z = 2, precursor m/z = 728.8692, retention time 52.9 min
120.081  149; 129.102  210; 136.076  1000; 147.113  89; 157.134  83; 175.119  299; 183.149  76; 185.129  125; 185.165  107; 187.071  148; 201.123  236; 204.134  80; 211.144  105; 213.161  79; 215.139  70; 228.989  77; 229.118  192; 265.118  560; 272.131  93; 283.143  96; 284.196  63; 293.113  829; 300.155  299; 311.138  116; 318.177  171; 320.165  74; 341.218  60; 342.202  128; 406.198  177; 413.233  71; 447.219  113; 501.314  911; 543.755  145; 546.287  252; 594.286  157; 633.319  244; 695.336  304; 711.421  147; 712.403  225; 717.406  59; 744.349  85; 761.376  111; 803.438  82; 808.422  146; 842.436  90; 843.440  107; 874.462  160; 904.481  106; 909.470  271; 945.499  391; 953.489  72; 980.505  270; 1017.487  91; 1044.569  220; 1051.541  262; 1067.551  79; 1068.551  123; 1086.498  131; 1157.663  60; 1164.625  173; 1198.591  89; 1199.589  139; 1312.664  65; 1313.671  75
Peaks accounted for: imm Y (136.076), b2 (293.113), a2 (265.118), y6 (695.336), y8 (909.470), y9 (980.505), y10 (1051.541), y1-H2O (129.102), b3 (406.198), y11 (1164.625), y3 (318.177), y5 (594.286), imm F (120.081), y7 (808.422), internal LA (185.129), y4 (447.219), y1 (147.113), internal LA-CO (157.134), y2 (204.134), internal TI (215.139)
Interpretation: YELAATITFENGK (confidence 0.99)
PTMs: none
Elemental formula: C66H101N15O22
Calculated monoisotopic mass: 1455.7246 Da
Precursor error: -0.5 ppm
Matched intensity: 44%
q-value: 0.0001
Observed mass: 1455.724 Da
Order not shown by the fragments: Y1-E2

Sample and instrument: The proteins underwent trypsin digestion. Data were collected with HCD fragmentation on Orbitrap Exploris 480.